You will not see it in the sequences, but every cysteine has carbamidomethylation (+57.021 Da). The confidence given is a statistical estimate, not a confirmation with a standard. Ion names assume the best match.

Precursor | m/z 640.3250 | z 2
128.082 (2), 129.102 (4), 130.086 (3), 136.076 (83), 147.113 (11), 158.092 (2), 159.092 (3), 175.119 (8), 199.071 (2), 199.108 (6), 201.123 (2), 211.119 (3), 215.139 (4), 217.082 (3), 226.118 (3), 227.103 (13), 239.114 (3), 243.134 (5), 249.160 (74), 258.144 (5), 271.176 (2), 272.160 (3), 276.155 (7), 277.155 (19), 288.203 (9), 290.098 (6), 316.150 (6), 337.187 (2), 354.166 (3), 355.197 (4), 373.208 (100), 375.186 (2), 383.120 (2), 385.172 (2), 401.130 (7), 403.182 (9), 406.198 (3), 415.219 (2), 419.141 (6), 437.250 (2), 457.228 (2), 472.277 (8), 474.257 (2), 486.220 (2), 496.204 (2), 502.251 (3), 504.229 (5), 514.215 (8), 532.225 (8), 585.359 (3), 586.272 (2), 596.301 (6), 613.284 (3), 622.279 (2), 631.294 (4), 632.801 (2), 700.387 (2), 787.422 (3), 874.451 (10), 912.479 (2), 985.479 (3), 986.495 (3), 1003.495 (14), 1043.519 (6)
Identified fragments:
mz,ion
147.113,y1 +K
276.155,y2 +E
373.208,y3 +P
472.277,y4 +V
585.359,y5 +L
700.387,y6 +D
787.422,y7 +S
874.451,y8 +S
1003.495,y9 +E
502.251,y9++
277.155,b2 +YL
406.198,b3 +E
129.102,y1-H2O
130.086,y1-NH3
258.144,y2-H2O
355.197,y3-H2O
985.479,y9-H2O
249.160,a2
199.071,int. ES-H2O
199.108,int. PE-CO
215.139,int. LE-CO
217.082,int. ES
227.103,int. PE
243.134,int. LE
290.098,int. SSD
316.150,int. SDL
403.182,int. SSDL
415.219,int. SDLV
419.141,int. ESSD
136.076,immonium Y
Likeliest peptide: YLESSDLVPEK
Confidence in the match: 0.99
Modifications: none | Calculated mass: 1278.6343 Da | Matched intensity: 78% | Backbone bonds with an ion: 9 of 10

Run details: The sample is from Homo sapiens. Sample details: clinical group: histologically normal; time: adult; material: monocytes; extract: basic reversed-phase peptide fractionation; method: basic reversed-phase fractionation, LTQ Orbitrap Elite; fraction: 21. Fragmentation technique: HCD.